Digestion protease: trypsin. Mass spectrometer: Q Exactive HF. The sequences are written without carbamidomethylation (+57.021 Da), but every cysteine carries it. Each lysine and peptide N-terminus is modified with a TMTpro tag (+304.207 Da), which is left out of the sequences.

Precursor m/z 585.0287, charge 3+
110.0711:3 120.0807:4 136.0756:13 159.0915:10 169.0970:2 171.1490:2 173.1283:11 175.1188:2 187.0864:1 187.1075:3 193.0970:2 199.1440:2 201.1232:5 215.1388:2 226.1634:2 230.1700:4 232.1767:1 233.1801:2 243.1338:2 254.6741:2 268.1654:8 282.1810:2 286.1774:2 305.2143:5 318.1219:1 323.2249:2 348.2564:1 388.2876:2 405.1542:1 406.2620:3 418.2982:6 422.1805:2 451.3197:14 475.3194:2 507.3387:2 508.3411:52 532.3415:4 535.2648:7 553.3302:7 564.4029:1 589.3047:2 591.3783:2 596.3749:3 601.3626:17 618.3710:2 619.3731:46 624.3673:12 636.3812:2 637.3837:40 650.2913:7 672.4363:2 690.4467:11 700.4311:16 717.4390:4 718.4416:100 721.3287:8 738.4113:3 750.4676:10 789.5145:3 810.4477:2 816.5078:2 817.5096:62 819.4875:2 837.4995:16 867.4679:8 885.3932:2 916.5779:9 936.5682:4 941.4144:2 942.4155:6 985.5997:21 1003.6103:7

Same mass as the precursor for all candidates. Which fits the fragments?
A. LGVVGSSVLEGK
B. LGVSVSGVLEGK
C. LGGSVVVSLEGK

Selected: C, LGGSVVVSLEGK. For the b and y ions, the match counts are 11 for A, 9 for B and 16 for C.

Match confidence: confident
Matched peaks: y1 at 451.3197, y1²⁺ at 226.1634, y2 at 508.3411, y2²⁺ at 254.6741, y3 at 637.3837, y4 at 750.4676, y5 at 837.4995, y6 at 936.5682, b1 at 418.2982, b2 at 475.3194, b3 at 532.3415, b4 at 619.3731, b5 at 718.4416, b6 at 817.5096, b7 at 916.5779, b8 at 1003.6103, y5-H2O at 819.4875, b4-H2O at 601.3626, b5-H2O at 700.4311, b8-H2O at 985.5997, a4 at 591.3783, a5 at 690.4467, a6 at 789.5145, internal-SV-H2O at 169.0970, internal-VV-CO at 171.1490, internal-SL-CO at 173.1283, internal-SV at 187.1075, internal-VV at 199.1440, internal-SL at 201.1232, internal-LE-CO at 215.1388, internal-LE at 243.1338, internal-SVV-H2O at 268.1654, internal-SVV at 286.1774, whole tag at 305.2143